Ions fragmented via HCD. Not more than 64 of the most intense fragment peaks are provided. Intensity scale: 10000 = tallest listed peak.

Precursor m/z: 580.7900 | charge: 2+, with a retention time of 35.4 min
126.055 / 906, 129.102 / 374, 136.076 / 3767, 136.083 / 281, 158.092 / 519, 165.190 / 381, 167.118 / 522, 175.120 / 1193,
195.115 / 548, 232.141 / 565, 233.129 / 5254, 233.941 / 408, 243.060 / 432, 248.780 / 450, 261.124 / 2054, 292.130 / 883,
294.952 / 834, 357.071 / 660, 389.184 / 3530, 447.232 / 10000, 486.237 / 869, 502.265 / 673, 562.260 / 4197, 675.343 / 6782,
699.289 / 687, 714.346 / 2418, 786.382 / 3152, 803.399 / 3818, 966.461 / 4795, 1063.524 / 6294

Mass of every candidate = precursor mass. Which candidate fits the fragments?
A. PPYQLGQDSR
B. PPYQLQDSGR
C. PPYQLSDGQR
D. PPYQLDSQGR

Answer: D, PPYQLDSQGR. Totals of matched b and y ions: 8 for A, 9 for B, 8 for C and 11 for D.

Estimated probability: 0.99
Marked peaks: 136.076 immonium Y, 158.092 y1-NH3, 167.118 a2, 175.120 y1, 195.115 b2, 232.141 y2, 233.129 int. PY-CO, 261.124 int. PY, 292.130 int. YQ, 389.184 int. PYQ, 447.232 y4, 486.237 b4, 502.265 int. PYQL, 562.260 y5, 675.343 y6, 714.346 b6, 786.382 y7-NH3, 803.399 y7, 966.461 y8, 1063.524 y9